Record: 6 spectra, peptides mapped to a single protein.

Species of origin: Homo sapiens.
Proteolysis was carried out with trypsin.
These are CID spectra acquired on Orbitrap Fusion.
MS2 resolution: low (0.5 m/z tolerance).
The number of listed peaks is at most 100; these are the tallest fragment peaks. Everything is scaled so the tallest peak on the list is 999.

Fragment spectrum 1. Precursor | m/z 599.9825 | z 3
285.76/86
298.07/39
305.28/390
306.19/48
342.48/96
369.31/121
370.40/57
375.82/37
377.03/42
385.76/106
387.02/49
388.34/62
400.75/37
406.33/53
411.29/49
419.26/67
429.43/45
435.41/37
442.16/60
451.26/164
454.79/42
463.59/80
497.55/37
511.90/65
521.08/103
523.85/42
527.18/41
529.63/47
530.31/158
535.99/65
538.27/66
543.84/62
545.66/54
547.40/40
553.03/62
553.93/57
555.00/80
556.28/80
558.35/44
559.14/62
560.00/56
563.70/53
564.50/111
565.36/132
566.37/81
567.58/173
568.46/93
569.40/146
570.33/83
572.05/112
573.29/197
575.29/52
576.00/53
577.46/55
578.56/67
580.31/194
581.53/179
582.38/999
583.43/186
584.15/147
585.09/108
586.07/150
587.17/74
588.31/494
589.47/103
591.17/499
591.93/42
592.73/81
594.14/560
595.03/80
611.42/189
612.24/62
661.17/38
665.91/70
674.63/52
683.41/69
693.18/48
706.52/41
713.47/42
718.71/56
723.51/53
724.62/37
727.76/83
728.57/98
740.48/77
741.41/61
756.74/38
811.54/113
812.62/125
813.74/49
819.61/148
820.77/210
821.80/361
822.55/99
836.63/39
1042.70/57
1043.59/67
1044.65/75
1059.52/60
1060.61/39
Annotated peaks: 285.76 = b2²⁺ | 342.48 = b3²⁺ | 385.76 = b4²⁺ | 442.16 = b1 | 451.26 = y1 | 611.42 = y2 | 612.24 = y2 iso1 | 683.41 = b3 | 740.48 = y3
Top candidate: [TMTpro]-HQISSSNEC[Carbamidomethyl]K[TMTpro]
Certainty: 0.98

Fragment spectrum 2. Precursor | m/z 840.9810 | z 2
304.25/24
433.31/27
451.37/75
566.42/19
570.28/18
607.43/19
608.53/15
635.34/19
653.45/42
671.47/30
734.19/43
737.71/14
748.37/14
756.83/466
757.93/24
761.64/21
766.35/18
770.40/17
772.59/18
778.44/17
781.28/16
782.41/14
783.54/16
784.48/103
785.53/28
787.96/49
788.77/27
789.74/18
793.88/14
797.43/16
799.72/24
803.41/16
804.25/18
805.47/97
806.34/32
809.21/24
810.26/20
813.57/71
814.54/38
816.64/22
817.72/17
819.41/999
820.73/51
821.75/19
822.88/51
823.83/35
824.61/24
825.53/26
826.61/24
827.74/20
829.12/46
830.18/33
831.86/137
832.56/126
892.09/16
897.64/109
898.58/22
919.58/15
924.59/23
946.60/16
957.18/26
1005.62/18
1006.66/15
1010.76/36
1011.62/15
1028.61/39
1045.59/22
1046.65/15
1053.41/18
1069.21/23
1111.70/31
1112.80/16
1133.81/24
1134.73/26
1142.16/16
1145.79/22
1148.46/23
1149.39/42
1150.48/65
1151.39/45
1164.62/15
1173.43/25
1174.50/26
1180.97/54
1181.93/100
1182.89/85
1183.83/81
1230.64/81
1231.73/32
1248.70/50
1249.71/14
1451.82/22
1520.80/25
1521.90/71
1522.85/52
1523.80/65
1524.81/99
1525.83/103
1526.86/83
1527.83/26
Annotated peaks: 451.37 = y1 | 566.42 = y2 | 671.47 = b3 | 784.48 = y4 or b4 | 831.86 = precursor-H2O²⁺ | 897.64 = b5 or y5 | 1028.61 = b6 | 1111.70 = y7 | 1112.80 = y7 iso1 | 1230.64 = b8 | 1248.70 = y8 | 1249.71 = y8 iso1
Top candidate: [TMTpro]-QHTILMSDK[TMTpro]
Certainty: 0.99

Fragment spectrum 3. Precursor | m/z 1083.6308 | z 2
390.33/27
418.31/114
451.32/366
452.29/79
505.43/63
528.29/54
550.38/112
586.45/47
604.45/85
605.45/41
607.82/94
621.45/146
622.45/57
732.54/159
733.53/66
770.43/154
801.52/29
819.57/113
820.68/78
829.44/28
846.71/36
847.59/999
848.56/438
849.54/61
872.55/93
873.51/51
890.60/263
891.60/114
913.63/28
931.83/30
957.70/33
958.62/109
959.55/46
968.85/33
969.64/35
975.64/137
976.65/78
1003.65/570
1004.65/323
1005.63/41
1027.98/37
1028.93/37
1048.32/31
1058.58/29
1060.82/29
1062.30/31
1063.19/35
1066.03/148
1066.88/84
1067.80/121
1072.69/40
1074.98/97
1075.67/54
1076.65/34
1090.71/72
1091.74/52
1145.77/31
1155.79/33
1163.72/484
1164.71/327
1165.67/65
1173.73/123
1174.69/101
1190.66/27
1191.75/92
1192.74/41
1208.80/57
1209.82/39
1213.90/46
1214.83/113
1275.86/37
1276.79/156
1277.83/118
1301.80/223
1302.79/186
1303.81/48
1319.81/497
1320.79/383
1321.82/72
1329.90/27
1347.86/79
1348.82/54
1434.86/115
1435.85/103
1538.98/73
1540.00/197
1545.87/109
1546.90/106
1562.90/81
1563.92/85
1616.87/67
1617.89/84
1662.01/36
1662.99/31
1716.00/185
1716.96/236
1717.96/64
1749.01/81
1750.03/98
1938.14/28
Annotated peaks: 390.33 = a1 | 418.31 = b1 | 451.32 = y1 | 452.29 = y1 iso1 | 505.43 = b2 | 550.38 = y2 | 586.45 = b3-H2O | 604.45 = b3 | 605.45 = b3 iso1 | 621.45 = y3 | 622.45 = y3 iso1 | 732.54 = b4 | 801.52 = b5-H2O | 819.57 = b5 | 847.59 = y5 | 848.56 = y5 iso1 | 872.55 = b6-H2O | 890.60 = b6 | 891.60 = b6 iso1 | 957.70 = y6-H2O | 958.62 = y6-NH3 | 959.55 = y6-NH3 iso1 | 975.64 = y6 | 976.65 = y6 iso1 | 1003.65 = b7 | 1004.65 = b7 iso1 | 1058.58 = y7-H2O | 1072.69 = b8-H2O | 1074.98 = precursor-H2O²⁺ | 1090.71 = b8 | 1091.74 = b8 iso1 | 1145.77 = y8-H2O | 1163.72 = y8 | 1164.71 = y8 iso1 | 1173.73 = b9-H2O | 1191.75 = b9 | 1192.74 = b9 iso1 | 1276.79 = y9 | 1277.83 = y9 iso1 | 1301.80 = b10-H2O | 1319.81 = b10 | 1320.79 = b10 iso1 | 1329.90 = y10-H2O | 1347.86 = y10 | 1348.82 = y10 iso1 | 1434.86 = y11 | 1435.85 = y11 iso1 | 1545.87 = b12 | 1546.90 = b12 iso1 | 1562.90 = y12 | 1563.92 = y12 iso1 | 1616.87 = b13 | 1617.89 = b13 iso1 | 1662.01 = y13 | 1662.99 = y13 iso1 | 1716.00 = b14 | 1716.96 = b14 iso1 | 1749.01 = y14 | 1750.03 = y14 iso1
Top candidate: [TMTpro]-LSVQSAISTQPEAVK[TMTpro]
Certainty: 0.99

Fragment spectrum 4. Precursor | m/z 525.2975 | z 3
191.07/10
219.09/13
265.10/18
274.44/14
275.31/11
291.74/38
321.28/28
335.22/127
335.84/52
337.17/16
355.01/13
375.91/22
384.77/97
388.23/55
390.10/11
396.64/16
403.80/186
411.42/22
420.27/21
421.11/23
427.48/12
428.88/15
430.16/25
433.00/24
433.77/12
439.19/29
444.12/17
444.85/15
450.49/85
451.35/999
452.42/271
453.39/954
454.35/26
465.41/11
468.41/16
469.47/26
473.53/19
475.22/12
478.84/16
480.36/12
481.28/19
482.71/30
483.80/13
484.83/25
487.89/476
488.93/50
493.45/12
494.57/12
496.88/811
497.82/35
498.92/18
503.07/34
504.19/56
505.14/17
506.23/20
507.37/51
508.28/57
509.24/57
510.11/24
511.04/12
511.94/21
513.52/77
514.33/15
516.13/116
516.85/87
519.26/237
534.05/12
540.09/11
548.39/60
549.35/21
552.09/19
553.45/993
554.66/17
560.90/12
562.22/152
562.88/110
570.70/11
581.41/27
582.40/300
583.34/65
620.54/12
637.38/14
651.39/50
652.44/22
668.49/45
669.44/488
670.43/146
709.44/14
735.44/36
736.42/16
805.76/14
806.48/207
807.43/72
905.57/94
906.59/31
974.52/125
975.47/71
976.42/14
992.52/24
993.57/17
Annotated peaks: 291.74 = y2²⁺ | 335.22 = y3²⁺ | 384.77 = y4²⁺ | 403.80 = b5²⁺ | 420.27 = y5²⁺ | 451.35 = y1 | 452.42 = y1 iso1 | 453.39 = b6²⁺ | 487.89 = b7-H2O²⁺ | 496.88 = b7²⁺ | 507.37 = b2 | 519.26 = precursor-H2O³⁺ | 553.45 = b8-H2O²⁺ | 562.22 = b8²⁺ | 582.40 = y2 | 583.34 = y2 iso1 | 651.39 = y3-H2O | 669.44 = y3 | 670.43 = y3 iso1 | 735.44 = b4 | 736.42 = b4 iso1 | 806.48 = b5 | 807.43 = b5 iso1 | 905.57 = b6 | 906.59 = b6 iso1 | 974.52 = b7-H2O | 975.47 = b7-H2O iso1 | 992.52 = b7 | 993.57 = b7 iso1
Top candidate: [TMTpro]-SDLDAVSMK[TMTpro]
Certainty: 0.99

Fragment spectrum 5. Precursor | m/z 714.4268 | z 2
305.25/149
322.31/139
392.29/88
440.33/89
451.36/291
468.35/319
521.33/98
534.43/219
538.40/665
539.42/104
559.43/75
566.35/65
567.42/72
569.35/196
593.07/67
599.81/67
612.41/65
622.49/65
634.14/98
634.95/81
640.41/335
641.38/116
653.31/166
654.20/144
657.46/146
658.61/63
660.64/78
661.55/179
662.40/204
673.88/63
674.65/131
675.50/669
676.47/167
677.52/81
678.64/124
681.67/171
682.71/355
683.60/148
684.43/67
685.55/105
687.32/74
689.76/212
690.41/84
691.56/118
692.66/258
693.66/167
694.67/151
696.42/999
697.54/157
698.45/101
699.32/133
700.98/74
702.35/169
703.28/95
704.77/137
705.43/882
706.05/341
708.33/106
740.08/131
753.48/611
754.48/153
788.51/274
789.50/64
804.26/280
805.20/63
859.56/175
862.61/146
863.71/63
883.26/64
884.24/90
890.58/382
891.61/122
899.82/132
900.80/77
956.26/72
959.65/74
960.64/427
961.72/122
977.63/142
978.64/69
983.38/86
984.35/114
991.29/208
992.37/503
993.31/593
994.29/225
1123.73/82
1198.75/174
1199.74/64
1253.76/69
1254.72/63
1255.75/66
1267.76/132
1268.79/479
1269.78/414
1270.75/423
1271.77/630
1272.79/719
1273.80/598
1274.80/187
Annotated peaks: 440.33 = a1 | 451.36 = y1 | 468.35 = b1 | 521.33 = y2-NH3 | 538.40 = y2 | 539.42 = y2 iso1 | 569.35 = b2 | 612.41 = a3 | 622.49 = b3-H2O | 640.41 = b3 | 641.38 = b3 iso1 | 657.46 = y3-H2O | 658.61 = y3-H2O iso1 | 675.50 = y3 | 676.47 = y3 iso1 | 705.43 = precursor-H2O²⁺ | 753.48 = b4 | 754.48 = b4 iso1 | 788.51 = y4 | 789.50 = y4 iso1 | 859.56 = y5 | 862.61 = a5 | 890.58 = b5 | 891.61 = b5 iso1 | 959.65 = b6-H2O | 960.64 = y6 | 961.72 = y6 iso1 | 977.63 = b6 | 978.64 = b6 iso1
Top candidate: [TMTpro]-YTALHSK[TMTpro]
Certainty: 0.99

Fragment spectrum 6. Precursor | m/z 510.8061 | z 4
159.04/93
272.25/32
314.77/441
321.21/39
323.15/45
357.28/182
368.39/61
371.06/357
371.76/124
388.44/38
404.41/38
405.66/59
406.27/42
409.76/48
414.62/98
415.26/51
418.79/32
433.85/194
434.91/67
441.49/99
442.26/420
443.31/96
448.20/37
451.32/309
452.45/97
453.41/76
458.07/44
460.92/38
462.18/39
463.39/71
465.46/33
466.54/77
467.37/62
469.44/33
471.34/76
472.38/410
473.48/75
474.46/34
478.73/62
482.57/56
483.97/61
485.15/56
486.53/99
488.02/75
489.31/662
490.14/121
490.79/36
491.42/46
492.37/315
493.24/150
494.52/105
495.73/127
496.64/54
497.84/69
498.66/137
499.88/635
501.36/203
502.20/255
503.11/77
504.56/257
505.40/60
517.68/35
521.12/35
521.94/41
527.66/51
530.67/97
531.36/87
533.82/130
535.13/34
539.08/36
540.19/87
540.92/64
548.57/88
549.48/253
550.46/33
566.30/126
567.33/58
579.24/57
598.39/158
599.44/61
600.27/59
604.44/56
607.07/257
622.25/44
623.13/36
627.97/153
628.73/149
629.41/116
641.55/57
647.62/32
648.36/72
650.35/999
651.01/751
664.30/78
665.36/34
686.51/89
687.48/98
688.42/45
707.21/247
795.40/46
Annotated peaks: 159.04 = Imm-W | 314.77 = b2²⁺ | 371.06 = b3²⁺ | 414.62 = b4²⁺ | 442.26 = b1 | 443.31 = b1 iso1 | 451.32 = y1 | 452.45 = y1 iso1 | 472.38 = b5²⁺ | 492.37 = b7³⁺ | 499.88 = y3²⁺ | 533.82 = y8³⁺ | 549.48 = y4²⁺ | 566.30 = y2 | 567.33 = y2 iso1 | 607.07 = y5²⁺ | 650.35 = y6²⁺ | 707.21 = y7²⁺
Top candidate: [TMTpro]-HWLSDVK[TMTpro]DK[TMTpro]
Certainty: 0.99

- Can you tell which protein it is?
  Microtubule-actin cross-linking factor 1, isoforms 1/2/3/4/5 (MACF1, Q9UPN3).